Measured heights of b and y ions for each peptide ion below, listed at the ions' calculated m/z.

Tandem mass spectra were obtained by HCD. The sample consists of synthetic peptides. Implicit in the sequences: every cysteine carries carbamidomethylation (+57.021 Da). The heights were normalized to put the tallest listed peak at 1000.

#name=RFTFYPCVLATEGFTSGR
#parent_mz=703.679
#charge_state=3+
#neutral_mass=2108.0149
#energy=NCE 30
m/e,Relative intensity,annotation
175.119,70,y1+
232.140,50,y2+
319.172,110,y3+
358.182,60,b5++
405.224,10,b3+
406.708,100,b6++
420.220,180,y4+
486.723,120,b7++
536.258,150,b8++
552.293,200,b4+
567.289,180,y5+
592.800,80,b9++
624.310,940,y6+
628.318,20,b10++
697.840,20,y13++
715.356,1000,b5+
753.353,430,y7+
812.409,10,b6+
854.400,780,y8+
925.437,710,y9+
972.440,440,b7+
1038.521,400,y10+
1071.508,610,b8+
1137.590,80,y11+
1184.592,160,b9+
1255.629,80,b10+

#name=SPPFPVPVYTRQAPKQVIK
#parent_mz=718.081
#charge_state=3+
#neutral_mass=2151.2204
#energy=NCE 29
m/e,Relative intensity,annotation
147.113,40,y1+
185.092,350,b2+
260.197,30,y2+
282.145,150,b3+
359.265,20,y3+
429.213,130,b4+
487.324,20,y4+
625.334,10,b6+
712.472,40,y6+
764.454,360,y13++
813.988,40,y14++
862.515,940,y15++
897.489,20,b16++
936.049,170,y16++
984.575,1000,y17++
1527.901,70,y13+

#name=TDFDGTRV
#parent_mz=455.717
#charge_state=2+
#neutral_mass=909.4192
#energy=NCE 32
m/e,Relative intensity,annotation
217.082,460,b2+
274.187,30,y2+
347.680,20,y6++
375.235,30,y3+
432.257,950,y4+
479.177,10,b4+
547.283,720,y5+
694.352,1000,y6+
809.379,290,y7+

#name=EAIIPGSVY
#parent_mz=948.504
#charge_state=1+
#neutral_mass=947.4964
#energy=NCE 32
m/e,Relative intensity,annotation
182.081,30,y1+
201.087,410,b2+
281.150,40,y2+
314.171,540,b3+
368.182,20,y3+
425.203,20,y4+
427.255,40,b4+
522.256,1000,y5+
635.340,80,y6+

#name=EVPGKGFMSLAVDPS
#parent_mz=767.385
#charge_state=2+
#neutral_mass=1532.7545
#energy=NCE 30
m/e,Relative intensity,annotation
203.103,1000,y2+
229.118,60,b2+
318.130,270,y3+
653.329,70,y13++
715.377,20,b7+
846.418,20,b8+
933.450,10,b9+
1046.534,10,b10+
1117.571,30,b11+
1216.639,30,b12+
1305.651,30,y13+
1331.666,70,b13+

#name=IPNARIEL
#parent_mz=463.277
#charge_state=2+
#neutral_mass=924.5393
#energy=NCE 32
m/e,Relative intensity,annotation
132.102,90,y1+
211.144,40,b2+
276.666,20,b5++
397.730,40,b7++
406.735,1000,y7++
530.330,40,y4+
552.325,40,b5+
601.367,260,y5+
715.410,940,y6+
794.452,20,b7+
812.462,830,y7+

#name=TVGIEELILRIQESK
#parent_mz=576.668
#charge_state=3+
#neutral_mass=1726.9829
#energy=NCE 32
m/e,Relative intensity,annotation
147.113,30,y1+
201.123,150,b2+
234.145,110,y2+
258.145,50,b3+
363.187,30,y3+
491.246,20,y4+
550.345,40,y9++
604.330,20,y5+
614.867,60,y10++
679.388,210,y11++
735.930,60,y12++
760.431,50,y6+
764.441,1000,y13++
813.975,30,y14++
873.515,80,y7+
986.599,70,y8+
1099.683,40,y9+
1228.726,30,y10+
1357.769,20,y11+

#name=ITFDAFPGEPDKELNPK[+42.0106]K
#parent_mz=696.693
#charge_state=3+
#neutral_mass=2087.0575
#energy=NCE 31
m/e,Relative intensity,annotation
147.113,20,y1+
215.139,220,b2+
317.218,50,y2+
414.271,280,y3+
477.234,20,b4+
528.314,50,y4+
555.811,120,y9++
641.398,50,y5+
648.843,30,y11++
697.370,1000,y12++
770.441,20,y6+
770.904,210,y13++
806.422,140,y14++
863.936,130,y15++
898.536,60,y7+
937.470,200,y16++
987.994,80,y17++
1110.615,230,y9+
1296.679,50,y11+
1393.732,260,y12+

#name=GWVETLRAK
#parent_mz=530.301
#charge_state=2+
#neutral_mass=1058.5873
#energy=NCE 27
m/e,Relative intensity,annotation
147.113,30,y1+
218.150,40,y2+
244.108,1000,b2+
343.176,170,b3+
359.216,20,y6++
374.251,60,y3+
408.751,440,y7++
472.219,30,b4+
487.335,80,y4+
501.790,70,y8++
573.267,10,b5+
588.383,260,y5+
717.425,550,y6+
816.494,420,y7+
842.452,30,b7+
913.489,20,b8+

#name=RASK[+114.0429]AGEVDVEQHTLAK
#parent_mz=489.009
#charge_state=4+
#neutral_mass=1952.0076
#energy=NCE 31
m/e,Relative intensity,annotation
147.113,480,y1+
218.150,310,y2+
228.146,90,b2+
279.161,230,b4++
285.174,90,y5++
314.680,410,b5++
315.178,350,b3+
331.234,170,y3+
343.191,100,b6++
349.203,80,y6++
380.540,40,y10+++
407.712,260,b7++
413.725,130,y7++
432.282,430,y4+
457.246,140,b8++
463.259,530,y8++
466.240,60,y13+++
514.760,200,b9++
520.772,990,y9++
541.601,80,b14+++
557.315,300,b4+
564.294,80,b10++
569.341,470,y5+
570.306,960,y10++
628.353,240,b5+
628.815,60,b11++
634.828,230,y11++
663.338,1000,y12++
685.374,100,b6+
697.399,290,y6+
698.857,310,y13++
811.898,50,b14++
814.417,210,b7+
826.442,590,y7+
913.485,40,b8+
925.510,280,y8+
1028.512,40,b9+
1040.537,400,y9+
1139.605,70,y10+

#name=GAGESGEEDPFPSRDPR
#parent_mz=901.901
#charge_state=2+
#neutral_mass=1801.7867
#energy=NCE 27
m/e,Relative intensity,annotation
175.119,20,y1+
272.172,1000,y2+
486.257,60,y8++
832.296,80,b9+
971.506,140,y8+
1531.630,520,b15+

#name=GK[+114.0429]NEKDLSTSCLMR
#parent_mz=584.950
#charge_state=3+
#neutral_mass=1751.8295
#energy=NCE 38
m/e,Relative intensity,annotation
175.119,440,y1+
290.141,50,y4++
300.167,150,b2+
306.159,170,y2+
414.210,50,b3+
419.243,280,y3+
543.252,50,b4+
579.274,550,y4+
605.800,40,y10++
666.306,1000,y5+
767.354,720,y6+
786.374,220,b6+
854.386,740,y7+
899.458,100,b7+
967.470,220,y8+
1082.497,240,y9+
1210.592,40,y10+

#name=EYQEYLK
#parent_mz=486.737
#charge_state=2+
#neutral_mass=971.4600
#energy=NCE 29
m/e,Relative intensity,annotation
147.113,1000,y1+
260.197,550,y2+
293.113,160,b2+
421.172,200,b3+
423.260,520,y3+
552.303,850,y4+
680.361,640,y5+
843.425,180,y6+

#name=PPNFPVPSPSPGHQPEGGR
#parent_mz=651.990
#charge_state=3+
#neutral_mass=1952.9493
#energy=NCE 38
m/e,Relative intensity,annotation
175.119,250,y1+
195.113,30,b2+
289.162,220,y3+
309.156,200,b3+
390.691,140,y7++
419.202,80,y8++
456.224,360,b4+
467.728,320,y9++
511.244,60,y10++
515.257,1000,y5+
553.277,90,b5+
559.771,160,y11++
603.286,60,y12++
643.316,360,y6+
651.813,170,y13++
780.375,140,y7+
836.430,160,b8+
837.396,230,y8+
934.449,460,y9+
1020.515,50,b10+
1021.481,160,y10+
1118.534,180,y11+
1174.589,30,b12+
1205.566,30,y12+
1302.619,170,y13+